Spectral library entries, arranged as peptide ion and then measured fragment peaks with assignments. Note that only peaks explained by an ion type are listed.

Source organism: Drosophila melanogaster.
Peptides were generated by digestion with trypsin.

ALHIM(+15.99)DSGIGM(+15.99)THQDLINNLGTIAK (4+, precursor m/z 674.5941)
m/z 110.073 | intensity 21 | label imm. H
m/z 129.104 | intensity 17 | label y1-18
m/z 130.088 | intensity 11 | label y1-17
m/z 147.115 | intensity 24 | label y1
m/z 218.154 | intensity 26 | label y2
m/z 322.193 | intensity 36 | label b3
m/z 331.240 | intensity 13 | label y3
m/z 435.279 | intensity 19 | label b4
m/z 489.312 | intensity 100 | label y5
m/z 582.314 | intensity 11 | label b5
m/z 602.400 | intensity 23 | label y6
m/z 716.445 | intensity 21 | label y7
m/z 813.459 | intensity 19 | label y8-17
m/z 820.378 | intensity 90 | label b15^2+
m/z 830.486 | intensity 43 | label y8
m/z 841.408 | intensity 44 | label b8
m/z 876.919 | intensity 50 | label b16^2+
m/z 954.479 | intensity 15 | label b9
m/z 990.482 | intensity 11 | label b18^2+
Conf.: secure